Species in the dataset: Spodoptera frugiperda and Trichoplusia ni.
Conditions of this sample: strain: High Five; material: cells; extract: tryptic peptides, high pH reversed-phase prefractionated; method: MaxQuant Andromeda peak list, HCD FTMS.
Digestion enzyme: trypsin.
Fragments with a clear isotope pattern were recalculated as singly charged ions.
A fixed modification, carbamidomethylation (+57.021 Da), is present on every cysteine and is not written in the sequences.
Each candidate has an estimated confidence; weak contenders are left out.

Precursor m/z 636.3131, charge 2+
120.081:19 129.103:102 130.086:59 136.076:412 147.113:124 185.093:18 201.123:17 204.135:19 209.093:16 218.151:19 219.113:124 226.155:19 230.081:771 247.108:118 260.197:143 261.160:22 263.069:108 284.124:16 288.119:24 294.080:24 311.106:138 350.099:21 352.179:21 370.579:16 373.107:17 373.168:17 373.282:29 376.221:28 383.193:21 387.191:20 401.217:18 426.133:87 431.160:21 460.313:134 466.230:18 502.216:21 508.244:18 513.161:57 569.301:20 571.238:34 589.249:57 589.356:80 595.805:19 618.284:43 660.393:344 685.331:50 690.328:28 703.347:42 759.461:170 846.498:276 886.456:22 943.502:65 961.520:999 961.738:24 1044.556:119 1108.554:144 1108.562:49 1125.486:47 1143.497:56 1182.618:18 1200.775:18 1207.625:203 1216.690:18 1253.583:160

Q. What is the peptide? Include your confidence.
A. {"YM(+15.99)DSVAESILK": "near certain, 99%"}

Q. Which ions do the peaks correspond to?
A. y1-H2O = 129.103; y1-NH3 = 130.086; Imm-Y = 136.076; y1 = 147.113; int SI = 201.123; b2-CH4SO = 247.108; y2 = 260.197; int M(+15.99)D = 263.069; int AES = 288.119; b2 = 311.106; int M(+15.99)DS = 350.099; y3 = 373.282; int SVAE = 387.191; b3 = 426.133; y4 = 460.313; b4 = 513.161; y5 = 589.356; y6 = 660.393; y7 = 759.461; y8 = 846.498; y9-H2O = 943.502; y9 = 961.520; y10-CH4SO = 1044.556; y10 = 1108.554

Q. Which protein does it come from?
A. Gem-associated protein 5-like (LOC113507272, A0A7E5WYK4, Trichoplusia ni), residues 1144 to 1154.